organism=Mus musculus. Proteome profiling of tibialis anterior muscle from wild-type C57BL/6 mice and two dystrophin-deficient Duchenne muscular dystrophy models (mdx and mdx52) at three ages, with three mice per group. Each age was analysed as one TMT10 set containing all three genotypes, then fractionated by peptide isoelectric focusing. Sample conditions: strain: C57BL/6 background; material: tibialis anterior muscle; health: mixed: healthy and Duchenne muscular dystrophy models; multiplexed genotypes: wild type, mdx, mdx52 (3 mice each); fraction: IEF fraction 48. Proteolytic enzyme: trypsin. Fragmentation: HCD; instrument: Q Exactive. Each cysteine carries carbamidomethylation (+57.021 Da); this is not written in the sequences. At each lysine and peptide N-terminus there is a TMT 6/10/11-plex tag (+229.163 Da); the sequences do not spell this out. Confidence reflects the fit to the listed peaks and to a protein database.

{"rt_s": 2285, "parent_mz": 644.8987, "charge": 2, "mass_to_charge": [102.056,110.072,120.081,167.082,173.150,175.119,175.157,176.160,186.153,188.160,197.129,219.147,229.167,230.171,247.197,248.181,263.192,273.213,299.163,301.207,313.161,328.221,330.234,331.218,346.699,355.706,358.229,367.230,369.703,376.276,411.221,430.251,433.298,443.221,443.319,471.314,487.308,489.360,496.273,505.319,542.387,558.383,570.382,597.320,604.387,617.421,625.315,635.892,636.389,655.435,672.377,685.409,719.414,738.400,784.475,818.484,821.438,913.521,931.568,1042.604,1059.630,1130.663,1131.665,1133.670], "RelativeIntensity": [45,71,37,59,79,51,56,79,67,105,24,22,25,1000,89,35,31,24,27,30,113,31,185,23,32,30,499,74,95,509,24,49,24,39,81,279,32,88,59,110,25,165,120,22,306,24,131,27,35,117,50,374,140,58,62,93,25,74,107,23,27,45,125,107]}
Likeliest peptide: QLVDVEK (99%)
Formula: C52[13C]8H103N11[15N]2O17
Monoisotopic mass: 1287.7804 Da
Matched intensity: 62%
Cleavages seen: 6 of 6
From protein: Ufm1-specific protease 2 (Ufsp2, Q99K23)
Protein positions: 168-174
Organism: Mus musculus
Fragment assignments: 102.056 imm(E) | 230.171 cleaved tag | 330.234 a1 | 358.229 b1 | 376.276 y1 | 443.319 a2 | 471.314 b2 | 487.308 y2-H2O | 505.319 y2 | 542.387 a3 | 570.382 b3 | 604.387 y3 | 635.892 precursor-H2O^2+ | 636.389 precursor-NH3^2+ | 685.409 b4 | 719.414 y4 | 784.475 b5 | 818.484 y5 | 913.521 b6 | 931.568 y6